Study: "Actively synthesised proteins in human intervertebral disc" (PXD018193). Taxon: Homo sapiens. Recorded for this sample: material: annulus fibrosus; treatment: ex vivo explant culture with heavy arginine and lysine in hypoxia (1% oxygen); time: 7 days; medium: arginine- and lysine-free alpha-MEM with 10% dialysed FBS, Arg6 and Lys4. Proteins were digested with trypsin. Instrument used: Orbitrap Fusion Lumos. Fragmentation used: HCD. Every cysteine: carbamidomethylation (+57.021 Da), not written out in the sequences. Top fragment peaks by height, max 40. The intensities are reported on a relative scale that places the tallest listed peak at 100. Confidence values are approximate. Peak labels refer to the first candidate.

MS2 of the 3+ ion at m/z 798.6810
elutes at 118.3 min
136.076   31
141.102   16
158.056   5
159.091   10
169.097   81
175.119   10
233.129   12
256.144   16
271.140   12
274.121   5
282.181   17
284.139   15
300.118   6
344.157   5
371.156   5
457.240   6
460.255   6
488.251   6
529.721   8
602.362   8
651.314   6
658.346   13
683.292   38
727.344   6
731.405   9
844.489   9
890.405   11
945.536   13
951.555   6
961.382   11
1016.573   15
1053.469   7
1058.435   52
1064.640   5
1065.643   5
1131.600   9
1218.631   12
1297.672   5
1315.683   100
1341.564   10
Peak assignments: imm(Y) 136.076; imm(W) 159.091; y1 175.119; b2 274.121; internal-PLGGY 488.251; y8^2 529.721; internal-PLGGYY 651.314; y5 683.292; b7 727.344; b8 890.405; y7 961.382; b9 1053.469; y8 1058.435; y10 1341.564
Call: ICEPLGGYYPWPYN[Deamidated]YQGCR (confidence 0.90)
Formula: C110H148N26O31S2
Calculated mass: 2393.0245 Da
Protein's organism: Homo sapiens
Precursor neutral mass: 2393.021 Da
Order not fixed by the main ion series: I1-C2, E3-G7, P10-W11, Y13-N14, Y15-C18